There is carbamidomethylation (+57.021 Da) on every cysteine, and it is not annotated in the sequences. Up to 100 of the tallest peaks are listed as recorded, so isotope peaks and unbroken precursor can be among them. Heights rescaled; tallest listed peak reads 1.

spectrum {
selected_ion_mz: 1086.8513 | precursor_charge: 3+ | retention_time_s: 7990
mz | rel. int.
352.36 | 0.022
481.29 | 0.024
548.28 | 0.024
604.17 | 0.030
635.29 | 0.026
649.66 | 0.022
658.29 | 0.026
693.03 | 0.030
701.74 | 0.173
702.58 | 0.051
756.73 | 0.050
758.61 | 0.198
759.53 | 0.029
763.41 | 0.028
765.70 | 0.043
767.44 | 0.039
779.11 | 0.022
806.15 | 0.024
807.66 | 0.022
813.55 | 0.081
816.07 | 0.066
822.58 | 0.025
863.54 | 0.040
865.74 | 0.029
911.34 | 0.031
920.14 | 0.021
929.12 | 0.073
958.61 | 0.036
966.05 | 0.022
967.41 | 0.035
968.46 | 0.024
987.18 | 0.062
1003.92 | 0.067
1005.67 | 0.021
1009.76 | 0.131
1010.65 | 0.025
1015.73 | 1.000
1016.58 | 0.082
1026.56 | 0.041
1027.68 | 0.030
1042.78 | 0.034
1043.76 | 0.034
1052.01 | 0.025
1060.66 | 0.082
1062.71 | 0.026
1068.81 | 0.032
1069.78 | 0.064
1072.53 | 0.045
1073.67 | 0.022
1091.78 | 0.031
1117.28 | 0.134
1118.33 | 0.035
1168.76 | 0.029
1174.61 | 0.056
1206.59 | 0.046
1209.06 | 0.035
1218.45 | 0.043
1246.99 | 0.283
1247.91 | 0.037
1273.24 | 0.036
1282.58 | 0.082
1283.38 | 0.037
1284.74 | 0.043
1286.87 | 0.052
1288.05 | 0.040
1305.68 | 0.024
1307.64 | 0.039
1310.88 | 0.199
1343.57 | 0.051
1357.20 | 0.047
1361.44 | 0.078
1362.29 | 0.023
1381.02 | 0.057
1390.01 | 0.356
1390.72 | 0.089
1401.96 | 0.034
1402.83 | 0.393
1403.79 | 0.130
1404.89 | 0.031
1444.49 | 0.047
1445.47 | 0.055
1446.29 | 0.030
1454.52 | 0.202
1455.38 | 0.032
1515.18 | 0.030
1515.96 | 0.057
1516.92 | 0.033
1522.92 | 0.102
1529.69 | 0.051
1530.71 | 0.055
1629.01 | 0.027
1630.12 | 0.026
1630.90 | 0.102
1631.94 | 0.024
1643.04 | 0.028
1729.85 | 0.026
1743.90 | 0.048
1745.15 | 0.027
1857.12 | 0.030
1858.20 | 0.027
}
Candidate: TIHEGTGAGSDFLGWVDLPVDYDK(+8)EEFSR(+10), 0.99
Calculated monoisotopic mass: 3257.5272 Da; Taxon: Staphylococcus aureus; Measured neutral mass: 3257.532 Da; Residues the ladder does not order: T1-I2, G7-A8, G9-D11, F12-L13, D21-D23, K24-E25, E26-R29
Ions assigned: 352.36 is b3, 481.29 is b4, 548.28 is y4, 701.74 is y11²⁺, 758.61 is y12²⁺, 765.70 is b15²⁺, 767.44 is b8, 813.55 is y6, 865.74 is y14²⁺, 929.12 is b18²⁺, 958.61 is y15²⁺, 987.18 is y16²⁺, 1009.76 is y27-H2O³⁺, 1015.73 is y27³⁺, 1026.56 is b11, 1027.68 is b11 13C, 1117.28 is y18²⁺, 1206.59 is y9, 1246.99 is y21²⁺, 1282.58 is y22²⁺ or b24-H2O²⁺, 1286.87 is b13, 1288.05 is b13 13C, 1305.68 is y10, 1310.88 is y23²⁺, 1343.57 is b14, 1361.44 is y24²⁺, 1390.01 is y25²⁺, 1402.83 is y11, 1403.79 is y11 13C, 1454.52 is y26²⁺, 1515.96 is y12, 1516.92 is y12 13C, 1522.92 is y27²⁺, 1529.69 is b15, 1530.71 is b15 13C, 1629.01 is b16, 1630.12 is b16 13C, 1630.90 is y13, 1631.94 is y13 13C, 1729.85 is y14, 1743.90 is b17, 1857.12 is b18, 1858.20 is b18 13C

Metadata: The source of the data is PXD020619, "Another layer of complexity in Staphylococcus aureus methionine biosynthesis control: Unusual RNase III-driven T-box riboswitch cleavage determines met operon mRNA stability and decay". organism=Staphylococcus aureus subsp. aureus str. Newman. Proteolysis was carried out with trypsin. Fragmentation: CID. Fragment tolerance: 0.5 m/z.